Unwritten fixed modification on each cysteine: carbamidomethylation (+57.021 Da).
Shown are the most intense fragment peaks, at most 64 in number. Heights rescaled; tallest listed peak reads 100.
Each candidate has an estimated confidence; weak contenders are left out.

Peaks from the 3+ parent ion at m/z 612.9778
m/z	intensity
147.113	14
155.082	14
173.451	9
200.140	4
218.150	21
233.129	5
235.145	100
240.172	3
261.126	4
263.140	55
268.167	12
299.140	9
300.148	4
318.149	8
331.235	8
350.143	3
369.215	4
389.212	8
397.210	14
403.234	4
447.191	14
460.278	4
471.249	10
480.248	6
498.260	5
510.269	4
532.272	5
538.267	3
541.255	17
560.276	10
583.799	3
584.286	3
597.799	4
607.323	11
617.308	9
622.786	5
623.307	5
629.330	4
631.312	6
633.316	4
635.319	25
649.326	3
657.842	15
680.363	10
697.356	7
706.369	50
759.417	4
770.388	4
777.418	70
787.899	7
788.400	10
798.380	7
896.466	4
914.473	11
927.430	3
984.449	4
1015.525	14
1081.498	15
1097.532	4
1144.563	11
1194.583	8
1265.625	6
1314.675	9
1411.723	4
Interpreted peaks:
ion	m/z
y1 +K	147.11
y2 +A	218.15
y3 +I	331.24
y4 +E	460.28
y6 +GY	680.36
y7 +P	777.42
y7^2	389.21
y8 +H	914.47
y9 +T	1015.53
y10 +E	1144.56
y11^2 +L	629.33
y12 +G	1314.68
y12^2	657.84
y13 +P	1411.72
y13^2	706.37
y13^3	471.25
y14^2 +Y	787.90
b2 +VY	263.14
y2-18	200.14
y8-18	896.47
y12-17^2	649.33
y13-18^2	697.36
a2	235.15
internal PG	155.08
internal YP-28	233.13
internal YP	261.13
internal PGL	268.17
internal PGLE	397.21
internal PGYE	447.19
internal PGLET	498.26
internal PGYEI	560.28
internal PGYEIA	631.31
internal PGLETH	635.32
y14^2 iso1	788.40
Proposed sequence: VYYPGLETHPGYEIAK
Confidence in the match: 99%
PTMs: none | Molecular formula: C87H125N19O25 | Calculated monoisotopic mass: 1835.9094 Da | From protein: L-methionine gamma-lyase (FN1419, Q8RDT4) | Taxon: Fusobacterium nucleatum | Neutral mass: 1835.912 Da | Residues whose order the peaks leave open: V1-Y2, G11-Y12

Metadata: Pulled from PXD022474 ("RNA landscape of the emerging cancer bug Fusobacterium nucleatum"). Sample from Fusobacterium nucleatum subsp. nucleatum ATCC 23726. Sample details: strain: ATCC 23726. The digesting enzyme was trypsin. Fragmentation: HCD; instrument: Orbitrap Fusion.